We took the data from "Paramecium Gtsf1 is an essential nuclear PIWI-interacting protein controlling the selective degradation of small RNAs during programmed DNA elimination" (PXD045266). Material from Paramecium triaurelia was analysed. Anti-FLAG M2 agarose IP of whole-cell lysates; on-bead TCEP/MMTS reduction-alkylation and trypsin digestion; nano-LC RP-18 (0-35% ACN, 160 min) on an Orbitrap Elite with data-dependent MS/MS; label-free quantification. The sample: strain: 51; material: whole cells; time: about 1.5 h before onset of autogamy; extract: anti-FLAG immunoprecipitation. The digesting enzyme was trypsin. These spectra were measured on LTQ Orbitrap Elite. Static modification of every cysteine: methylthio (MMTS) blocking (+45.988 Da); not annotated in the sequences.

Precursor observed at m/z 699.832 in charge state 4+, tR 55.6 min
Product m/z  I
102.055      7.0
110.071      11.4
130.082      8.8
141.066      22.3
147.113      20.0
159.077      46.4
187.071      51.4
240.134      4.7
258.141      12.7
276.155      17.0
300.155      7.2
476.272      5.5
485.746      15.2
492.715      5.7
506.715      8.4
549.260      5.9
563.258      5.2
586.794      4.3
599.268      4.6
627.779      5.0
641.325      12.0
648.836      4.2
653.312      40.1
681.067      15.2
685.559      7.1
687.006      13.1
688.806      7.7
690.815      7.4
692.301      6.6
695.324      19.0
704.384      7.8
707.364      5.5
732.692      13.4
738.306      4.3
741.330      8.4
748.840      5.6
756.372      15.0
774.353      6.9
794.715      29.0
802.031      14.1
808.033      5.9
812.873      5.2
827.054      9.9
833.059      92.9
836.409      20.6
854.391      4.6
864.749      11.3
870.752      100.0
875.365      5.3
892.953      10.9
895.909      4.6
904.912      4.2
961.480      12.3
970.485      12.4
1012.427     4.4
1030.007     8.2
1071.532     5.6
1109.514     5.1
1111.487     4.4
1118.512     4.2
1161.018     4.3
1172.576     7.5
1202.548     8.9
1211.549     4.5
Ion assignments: y1 +K = 147.11, y2 +E = 276.16, y4 +TV = 476.27, y6 +EV = 704.38, y8 +HE = 970.49, y8^2 = 485.75, y9 +T = 1071.53, y10 +T = 1172.58, y10^2 = 586.79, y12^2 +LQ = 707.36, y14^2 +EE = 836.41, y15^2 +I = 892.95, y16^2 +H = 961.48, y16^3 = 641.33, y17^2 +H = 1030.01, y17^3 = 687.01, y18^3 +H = 732.69, y19^3 +A = 756.37, y20^3 +D = 794.72, y21^3 +D = 833.06, y22^3 +L = 870.75, y22^4 = 653.31, b2 +GE = 187.07, b3 +L = 300.16, b7 = 738.31, b8 +H = 875.37, b9 +H = 1012.43, b9^2 = 506.72, b10^2 +I = 563.26, b11^2 +E = 627.78, b12^2 +E = 692.30, b13^2 +L = 748.84, b14^2 +Q = 812.87, b19^2 = 1111.49, b19^3 = 741.33, b20^2 +V = 1161.02, b20^3 = 774.35, b21^2 +T = 1211.55, b21^3 = 808.03, y2-H2O = 258.14, b15-H2O^2 = 854.39, b16-H2O^2 = 904.91, b21-H2O^2 = 1202.55, a2 = 159.08, parent-H2O^4 = 695.32, Imm-E = 102.06, Imm-H = 110.07
Peptide: GELDDAHHHIEELQTTHEEVTVEK
Estimated confidence: firm, 99%
Could also be: nothing close
PTMs: none | Chemical formula: C118H182N34O45 | Explained intensity: 84% | Cleavages seen: 21 of 23 | Precursor neutral mass: 2795.299 Da